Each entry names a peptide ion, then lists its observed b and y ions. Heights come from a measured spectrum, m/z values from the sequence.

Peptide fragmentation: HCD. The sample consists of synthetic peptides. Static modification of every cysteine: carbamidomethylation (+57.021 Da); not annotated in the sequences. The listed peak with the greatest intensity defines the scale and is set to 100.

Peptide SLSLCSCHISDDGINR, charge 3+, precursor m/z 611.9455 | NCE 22
201.123 22 b2
288.155 5 b3
459.267 1 y4
574.294 1 y5
593.767 2 y10(2+)
637.283 7 y11(2+)
689.321 1 y6
717.298 25 y12(2+)
773.840 14 y13(2+)
776.353 3 y7
817.357 100 y14(2+)

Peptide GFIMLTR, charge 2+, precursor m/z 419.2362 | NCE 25
175.119 6 y1
205.097 23 b2
276.167 8 y2
317.191 11 y5(2+)
318.181 13 b3
389.251 39 y3
449.222 2 b4
520.291 100 y4
633.375 70 y5

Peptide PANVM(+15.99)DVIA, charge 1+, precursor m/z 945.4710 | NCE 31
169.097 9 b2
283.140 74 b3
382.208 61 b4
529.244 35 b5
644.271 100 b6
743.339 71 b7
856.423 24 b8

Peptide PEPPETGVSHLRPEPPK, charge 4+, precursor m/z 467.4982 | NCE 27
147.113 4 y1
227.103 26 b2
244.166 4 y2
324.155 11 b3
325.191 1 y8(3+)
341.218 13 y3
354.201 3 y9(3+)
387.224 1 y10(3+)
406.231 4 y11(3+)
418.753 2 y7(2+)
421.208 6 b4
434.226 3 b12(3+)
439.914 5 y12(3+)
466.577 6 b13(3+)
487.283 6 y8(2+)
515.279 15 y14(3+)
530.799 20 y9(2+)
547.630 100 y15(3+)
550.251 8 b5
567.314 1 y5
580.333 5 y10(2+)
608.844 21 y11(2+)
650.836 14 b12(2+)
659.367 19 y12(2+)
699.362 6 b13(2+)
708.320 6 b7
723.415 1 y6
723.889 4 y13(2+)
772.415 11 y14(2+)

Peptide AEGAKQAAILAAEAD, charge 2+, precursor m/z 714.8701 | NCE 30
134.045 17 y1
201.087 38 b2
205.082 25 y2
258.108 3 b3
329.146 3 b4
334.124 9 y3
364.190 7 b8(2+)
405.162 9 y4
420.732 39 b9(2+)
457.241 3 b5
476.199 6 y5
477.274 100 b10(2+)
512.793 95 b11(2+)
548.311 25 b12(2+)
585.299 6 b6
586.320 1 y12(2+)
589.283 6 y6
612.833 5 b13(2+)
648.351 1 b14(2+)
656.336 10 b7
702.367 1 y7
727.373 26 b8
840.457 79 b9
953.541 29 b10
1024.579 22 b11
1095.616 13 b12
1224.658 3 b13

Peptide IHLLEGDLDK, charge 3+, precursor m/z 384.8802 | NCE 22
147.113 15 y1
188.116 5 y3(2+)
239.163 1 b4(2+)
245.629 8 y4(2+)
251.150 34 b2
262.140 39 y2
274.140 10 y5(2+)
303.684 11 b5(2+)
332.195 2 b6(2+)
364.234 97 b3
375.224 50 y3
389.708 2 b7(2+)
477.318 60 b4
490.251 24 y4
520.275 3 y9(2+)
547.272 100 y5
606.361 13 b5
663.382 5 b6
676.315 12 y6
778.409 6 b7

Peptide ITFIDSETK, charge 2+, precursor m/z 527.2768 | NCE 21
147.113 1 y1
215.139 72 b2
248.160 4 y2
362.207 5 b3
420.211 21 y7(2+)
464.235 4 y4
470.735 7 y8(2+)
475.292 4 b4
579.262 20 y5
590.318 1 b5
692.346 22 y6
839.415 100 y7
940.462 27 y8

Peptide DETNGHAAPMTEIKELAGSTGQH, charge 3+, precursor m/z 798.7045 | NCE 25
156.077 100 y1
245.077 15 b2
341.157 15 y3
442.204 8 y4
514.262 38 y10(2+)
529.237 15 y5
570.804 38 y11(2+)
586.258 62 y6
654.248 23 b6
657.295 62 y7
725.285 23 b7
770.379 46 y8
796.322 62 b8
799.896 46 y15(2+)
812.867 46 b15(2+)
835.414 31 y16(2+)
869.409 46 b16(2+)
870.933 38 y17(2+)
899.422 54 y9
904.928 31 b17(2+)
939.462 15 y18(2+)
967.973 23 y19(2+)
1024.415 8 b10
1027.517 23 y10
1120.018 23 b22(2+)
1254.505 23 b12
1367.590 15 b13

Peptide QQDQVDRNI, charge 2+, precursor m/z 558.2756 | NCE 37
132.102 10 y1
246.145 5 y2
257.124 8 b2
372.151 27 b3
402.246 60 y3
435.707 9 b7(2+)
492.728 63 b8(2+)
517.273 79 y4
616.341 70 y5
744.400 51 y6
859.427 100 y7
987.485 10 y8